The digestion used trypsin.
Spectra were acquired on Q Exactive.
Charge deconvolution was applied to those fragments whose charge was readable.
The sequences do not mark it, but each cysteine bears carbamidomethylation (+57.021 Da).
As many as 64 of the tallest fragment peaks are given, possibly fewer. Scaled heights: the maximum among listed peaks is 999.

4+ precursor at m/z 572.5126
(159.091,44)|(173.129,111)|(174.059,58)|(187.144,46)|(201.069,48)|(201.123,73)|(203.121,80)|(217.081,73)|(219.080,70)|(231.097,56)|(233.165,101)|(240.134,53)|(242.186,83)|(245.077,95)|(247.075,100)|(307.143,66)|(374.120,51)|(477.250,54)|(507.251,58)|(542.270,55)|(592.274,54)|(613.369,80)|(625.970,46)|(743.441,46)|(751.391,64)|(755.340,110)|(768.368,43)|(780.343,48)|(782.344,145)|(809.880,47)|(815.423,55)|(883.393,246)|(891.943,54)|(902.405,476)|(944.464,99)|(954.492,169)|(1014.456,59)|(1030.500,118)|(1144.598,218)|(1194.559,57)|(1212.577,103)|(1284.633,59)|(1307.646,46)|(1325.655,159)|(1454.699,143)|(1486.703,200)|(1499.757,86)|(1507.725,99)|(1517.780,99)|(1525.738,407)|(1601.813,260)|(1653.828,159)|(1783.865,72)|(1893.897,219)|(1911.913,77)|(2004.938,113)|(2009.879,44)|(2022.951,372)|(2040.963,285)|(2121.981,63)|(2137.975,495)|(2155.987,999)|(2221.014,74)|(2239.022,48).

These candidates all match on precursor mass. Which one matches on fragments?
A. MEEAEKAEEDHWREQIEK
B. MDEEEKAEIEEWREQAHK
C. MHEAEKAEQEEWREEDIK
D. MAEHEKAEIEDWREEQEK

Answer: B
Matched ions (b and y): 1 for A, 12 for B, 1 for C and 1 for D.

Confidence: 99%
Annotation: 954.492: y7; 542.270: y8^2 +E; 1212.577: y9 +E; 1325.655: y10 +I; 1454.699: y11 +E; 1525.738: y12 +A; 1653.828: y13 +K; 891.943: y14^2 +E; 1911.913: y15 +E; 2040.963: y16 +E; 2155.987: y17 +D; 247.075: b2 +MD; 751.391: y6-NH3; 1194.559: y9-H2O; 1307.646: y10-H2O; 1507.725: y12-H2O; 1893.897: y15-H2O; 2022.951: y16-H2O; 2137.975: y17-H2O; 219.080: a2; 217.081: int(DE-CO); 245.077: int(DE); 374.120: int(DEE); 159.091: immonium W